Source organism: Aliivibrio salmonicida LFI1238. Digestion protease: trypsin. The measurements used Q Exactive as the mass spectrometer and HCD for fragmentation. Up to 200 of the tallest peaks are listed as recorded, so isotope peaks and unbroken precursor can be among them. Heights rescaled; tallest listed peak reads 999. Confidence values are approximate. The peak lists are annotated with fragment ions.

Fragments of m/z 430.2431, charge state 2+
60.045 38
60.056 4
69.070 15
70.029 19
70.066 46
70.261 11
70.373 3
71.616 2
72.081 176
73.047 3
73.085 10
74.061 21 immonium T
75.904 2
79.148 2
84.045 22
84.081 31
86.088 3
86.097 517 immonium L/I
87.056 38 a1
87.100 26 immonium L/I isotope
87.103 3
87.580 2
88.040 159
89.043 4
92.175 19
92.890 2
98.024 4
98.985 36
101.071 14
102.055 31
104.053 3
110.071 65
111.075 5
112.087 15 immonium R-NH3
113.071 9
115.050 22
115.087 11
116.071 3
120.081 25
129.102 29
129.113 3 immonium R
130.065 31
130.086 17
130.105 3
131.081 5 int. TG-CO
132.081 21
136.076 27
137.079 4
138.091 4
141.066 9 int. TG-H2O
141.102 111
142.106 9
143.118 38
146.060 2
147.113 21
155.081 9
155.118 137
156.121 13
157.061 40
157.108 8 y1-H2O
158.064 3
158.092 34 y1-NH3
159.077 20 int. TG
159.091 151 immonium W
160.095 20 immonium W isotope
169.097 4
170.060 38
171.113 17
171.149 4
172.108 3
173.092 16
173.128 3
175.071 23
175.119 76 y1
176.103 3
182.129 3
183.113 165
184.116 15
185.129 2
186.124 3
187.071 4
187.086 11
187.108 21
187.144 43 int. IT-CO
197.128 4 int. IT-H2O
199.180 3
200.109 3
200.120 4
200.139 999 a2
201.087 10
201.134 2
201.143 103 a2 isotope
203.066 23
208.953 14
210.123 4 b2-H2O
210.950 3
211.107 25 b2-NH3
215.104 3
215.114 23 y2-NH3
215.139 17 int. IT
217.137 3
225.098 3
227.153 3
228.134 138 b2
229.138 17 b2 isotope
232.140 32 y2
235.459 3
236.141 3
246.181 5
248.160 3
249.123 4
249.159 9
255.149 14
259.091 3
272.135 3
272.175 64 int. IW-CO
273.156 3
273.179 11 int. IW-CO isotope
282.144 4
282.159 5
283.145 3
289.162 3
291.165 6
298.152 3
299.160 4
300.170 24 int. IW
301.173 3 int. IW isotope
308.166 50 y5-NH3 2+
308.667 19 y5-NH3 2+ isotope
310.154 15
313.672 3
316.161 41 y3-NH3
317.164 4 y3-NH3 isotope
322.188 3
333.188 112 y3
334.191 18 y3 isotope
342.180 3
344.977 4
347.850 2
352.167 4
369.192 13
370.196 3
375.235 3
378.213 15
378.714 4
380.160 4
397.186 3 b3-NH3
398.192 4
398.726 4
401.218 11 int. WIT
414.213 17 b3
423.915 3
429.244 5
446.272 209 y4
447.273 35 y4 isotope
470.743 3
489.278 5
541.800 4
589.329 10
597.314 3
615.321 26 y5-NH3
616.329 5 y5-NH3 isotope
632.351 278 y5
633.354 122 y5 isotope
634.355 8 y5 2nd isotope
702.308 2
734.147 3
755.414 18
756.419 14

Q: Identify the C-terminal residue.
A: R = arginine.

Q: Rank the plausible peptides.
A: NIWITGR (prob. 99%)

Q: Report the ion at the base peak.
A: It is a2 at m/z 200.139: the first 2 residues (NI), charge 1+, minus CO.

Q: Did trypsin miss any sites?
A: It has none.

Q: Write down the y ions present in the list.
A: y1, y2, y3, y4 and y5.